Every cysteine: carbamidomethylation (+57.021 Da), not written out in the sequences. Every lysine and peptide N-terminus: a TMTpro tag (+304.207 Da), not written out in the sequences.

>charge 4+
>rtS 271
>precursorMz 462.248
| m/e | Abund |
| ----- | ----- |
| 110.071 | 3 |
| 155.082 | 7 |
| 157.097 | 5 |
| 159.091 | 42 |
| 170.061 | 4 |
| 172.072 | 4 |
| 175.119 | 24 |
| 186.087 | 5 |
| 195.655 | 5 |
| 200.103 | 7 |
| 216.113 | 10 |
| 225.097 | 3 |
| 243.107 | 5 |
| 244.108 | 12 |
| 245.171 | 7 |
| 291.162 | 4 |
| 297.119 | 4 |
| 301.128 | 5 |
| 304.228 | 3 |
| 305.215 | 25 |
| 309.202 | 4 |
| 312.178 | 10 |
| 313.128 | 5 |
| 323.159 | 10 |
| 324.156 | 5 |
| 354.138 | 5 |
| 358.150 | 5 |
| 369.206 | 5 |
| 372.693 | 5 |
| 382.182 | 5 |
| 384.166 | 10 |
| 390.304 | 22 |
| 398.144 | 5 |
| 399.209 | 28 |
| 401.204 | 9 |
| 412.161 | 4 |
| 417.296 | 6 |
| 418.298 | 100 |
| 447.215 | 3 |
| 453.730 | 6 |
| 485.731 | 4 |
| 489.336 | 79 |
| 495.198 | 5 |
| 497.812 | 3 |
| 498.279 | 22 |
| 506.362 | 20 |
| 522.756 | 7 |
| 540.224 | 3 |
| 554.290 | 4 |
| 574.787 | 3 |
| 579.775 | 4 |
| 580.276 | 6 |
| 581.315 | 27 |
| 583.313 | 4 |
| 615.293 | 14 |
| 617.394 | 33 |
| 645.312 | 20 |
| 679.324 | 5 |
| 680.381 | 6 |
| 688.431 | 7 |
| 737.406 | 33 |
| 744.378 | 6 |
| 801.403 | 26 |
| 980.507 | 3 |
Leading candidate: LAQANGWGVM[+15.9949]VSHR
Confidence: 0.99
Modified residues: oxidation on M10; Elemental formula: C74[13C]7H129N23[15N]2O22S; Share of listed intensity explained: 83%; Cleavages seen: 12 of 13; Protein: Alpha-enolase (ENO1, P06733); Protein positions: 359-372; Taxon: Homo sapiens
Ions assigned: immonium H = 110.071, int. GV = 157.097, immonium W = 159.091, int. NG = 172.072, y1 = 175.119, int. AN = 186.087, int. AQ = 200.103, int. GW-CO = 216.113, int. SH = 225.097, int. ANG = 243.107, int. GW = 244.108, y5-CH4SO^2 = 291.162, int. GWG = 301.128, tag ion = 305.215, y2 = 312.178, y5^2 = 323.159, int. NGW = 358.150, y7-CH4SO^2 = 369.206, y6^2 = 372.693, y3-NH3 = 382.182, a1 = 390.304, y3 = 399.209, y7^2 = 401.204, b1 = 418.298, y8-NH3^2 = 485.731, b2 = 489.336, y4 = 498.279, y9^2 = 522.756, y10^2 = 579.775, y5-CH4SO = 581.315, y11^2 = 615.293, b3 = 617.394, y5 = 645.312, y12^2 = 679.324, y6-CH4SO = 680.381, b4 = 688.431, y7-CH4SO = 737.406, y6 = 744.378, y7 = 801.403, y9-CH4SO = 980.507

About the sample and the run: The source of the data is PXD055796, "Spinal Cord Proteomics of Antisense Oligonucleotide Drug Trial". The material is from Homo sapiens. Recorded for this sample: run type: fraction series; material: spinal cord tissue; extract: high-pH reversed-phase peptide fraction; fraction: 06. Protease used: trypsin. Acquired on Orbitrap Astral with HCD.